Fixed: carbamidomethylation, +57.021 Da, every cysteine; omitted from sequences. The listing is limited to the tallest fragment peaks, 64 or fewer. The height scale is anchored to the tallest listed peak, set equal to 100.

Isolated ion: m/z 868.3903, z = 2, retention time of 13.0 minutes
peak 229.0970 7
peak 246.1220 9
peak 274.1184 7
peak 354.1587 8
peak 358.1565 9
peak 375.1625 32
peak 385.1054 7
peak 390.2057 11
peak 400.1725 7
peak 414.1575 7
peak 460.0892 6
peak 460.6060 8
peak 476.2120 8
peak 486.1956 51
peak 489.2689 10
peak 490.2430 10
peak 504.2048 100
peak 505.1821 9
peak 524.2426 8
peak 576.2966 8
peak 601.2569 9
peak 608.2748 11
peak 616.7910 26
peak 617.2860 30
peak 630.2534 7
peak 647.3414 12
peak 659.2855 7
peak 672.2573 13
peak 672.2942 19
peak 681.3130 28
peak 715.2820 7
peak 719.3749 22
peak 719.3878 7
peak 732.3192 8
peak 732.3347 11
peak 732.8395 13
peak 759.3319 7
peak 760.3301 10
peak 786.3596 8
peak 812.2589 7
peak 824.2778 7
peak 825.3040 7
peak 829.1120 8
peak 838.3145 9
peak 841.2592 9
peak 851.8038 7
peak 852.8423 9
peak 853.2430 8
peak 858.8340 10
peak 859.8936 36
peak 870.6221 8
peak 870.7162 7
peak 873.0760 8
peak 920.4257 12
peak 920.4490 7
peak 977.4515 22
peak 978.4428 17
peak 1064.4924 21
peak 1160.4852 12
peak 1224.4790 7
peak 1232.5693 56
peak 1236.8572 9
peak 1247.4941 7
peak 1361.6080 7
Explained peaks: y(3) +QSR 390.21 | y(4) +V 489.27 | y(5) +S 576.30 | y(6) +A 647.34 | y(9) +SDA 920.45 | y(10) +G 977.45 | y(11) +S 1064.49 | y(13) +PA 1232.57 | y(13)++ 616.79 | y(14) +E 1361.61 | y(14)++ 681.31 | b(2) +CL 274.12 | b(3) +T 375.16 | b(4) +E 504.20 | b(5) +P 601.26 | b(6) +A 672.29 | b(7) +S 759.33 | b(12) 1160.49 | b(13) +S 1247.49 | y(11)-NH3++ 524.24 | y(13)-NH3++ 608.27 | b(4)-H2O 486.20 | a(2) 246.12 | a(4) 476.21
Peptide call: CLTEPASGSDAASVQSR (confidence 0.99)
Modifications: only the fixed ones | Chemical formula: C68H114N22O29S | Theoretical neutral mass: 1734.7843 Da | Precursor mass error: -10.5 ppm | Bonds covered: 11 of 16 | Measured neutral mass: 1734.766 Da | Termini: one end was not made by the enzyme | Residues whose order the peaks leave open: C1-L2, S9-A11, Q15-R17

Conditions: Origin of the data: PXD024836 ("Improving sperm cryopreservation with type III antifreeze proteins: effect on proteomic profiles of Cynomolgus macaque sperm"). The sample: organism: Macaca fascicularis; material: sperm. Peptides were generated by digestion with trypsin. Mass spectrometer used: timsTOF Pro.